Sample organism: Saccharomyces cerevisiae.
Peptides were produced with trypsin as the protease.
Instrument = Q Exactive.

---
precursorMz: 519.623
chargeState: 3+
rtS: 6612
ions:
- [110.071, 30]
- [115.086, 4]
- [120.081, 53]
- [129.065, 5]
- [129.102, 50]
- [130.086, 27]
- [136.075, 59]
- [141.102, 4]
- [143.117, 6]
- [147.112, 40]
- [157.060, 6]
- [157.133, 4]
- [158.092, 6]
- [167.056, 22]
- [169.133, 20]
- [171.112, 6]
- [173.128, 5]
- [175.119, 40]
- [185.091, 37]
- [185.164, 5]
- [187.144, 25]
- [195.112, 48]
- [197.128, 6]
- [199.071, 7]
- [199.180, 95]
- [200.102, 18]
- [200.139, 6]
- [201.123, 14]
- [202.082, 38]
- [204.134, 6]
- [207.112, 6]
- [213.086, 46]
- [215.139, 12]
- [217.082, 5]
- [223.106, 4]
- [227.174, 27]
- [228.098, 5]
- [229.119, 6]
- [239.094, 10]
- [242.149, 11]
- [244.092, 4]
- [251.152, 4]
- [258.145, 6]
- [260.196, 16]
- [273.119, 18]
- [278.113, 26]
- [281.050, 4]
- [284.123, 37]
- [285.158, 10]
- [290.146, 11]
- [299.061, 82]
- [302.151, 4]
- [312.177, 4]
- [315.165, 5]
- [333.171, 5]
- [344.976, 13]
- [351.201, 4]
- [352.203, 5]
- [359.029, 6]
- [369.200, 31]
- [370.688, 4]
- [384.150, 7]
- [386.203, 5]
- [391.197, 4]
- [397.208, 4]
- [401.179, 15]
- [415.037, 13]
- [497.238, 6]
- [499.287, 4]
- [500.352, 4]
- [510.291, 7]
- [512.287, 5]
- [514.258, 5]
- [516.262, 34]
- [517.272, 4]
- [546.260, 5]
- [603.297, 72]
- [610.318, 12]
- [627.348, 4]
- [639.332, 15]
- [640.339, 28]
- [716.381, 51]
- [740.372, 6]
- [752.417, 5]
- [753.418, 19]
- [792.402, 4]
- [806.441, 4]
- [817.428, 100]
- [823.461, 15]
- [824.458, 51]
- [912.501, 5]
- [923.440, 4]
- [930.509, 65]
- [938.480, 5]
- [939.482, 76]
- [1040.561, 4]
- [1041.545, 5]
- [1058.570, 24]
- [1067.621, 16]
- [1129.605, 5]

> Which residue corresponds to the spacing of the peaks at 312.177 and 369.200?
Difference 57.023, in line with glycine (G) (residue mass 57.021).

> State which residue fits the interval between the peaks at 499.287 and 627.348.
The residue matching the gap of 128.061 is glutamine (Q), residue mass 128.059.

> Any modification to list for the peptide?
Negative.

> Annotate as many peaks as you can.
- 175.119: y1 +R
- 312.177: y2 +H
- 369.200: y3 +G
- 516.262: y4 +F
- 603.297: y5 +S
- 302.151: y5++
- 716.381: y6 +L
- 817.428: y7 +T
- 930.509: y8 +L
- 1058.570: y9 +Q
- 1129.605: y10 +A
- 227.174: b2 +IL
- 499.287: b5 +SNA
- 627.348: b6 +Q
- 158.092: y1-NH3
- 912.501: y8-H2O
- 1040.561: y9-H2O
- 1041.545: y9-NH3
- 610.318: b6-NH3
- 823.461: b8-H2O
- 824.458: b8-NH3
- 199.180: a2
- 173.128: internal LS-CO
- 187.144: internal LT-CO
- 197.128: internal LT-H2O
- 200.102: internal AQ
- 201.123: internal LS
- 202.082: internal SN
- 215.139: internal LT
- 242.149: internal QL
- 273.119: internal SNA
- 315.165: internal LSN
- 386.203: internal LSNA
- 401.179: internal SNAQ
- 110.071: immonium H
- 120.081: immonium F

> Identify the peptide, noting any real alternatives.
ILSNAQLTLSFGHR - confident, 99%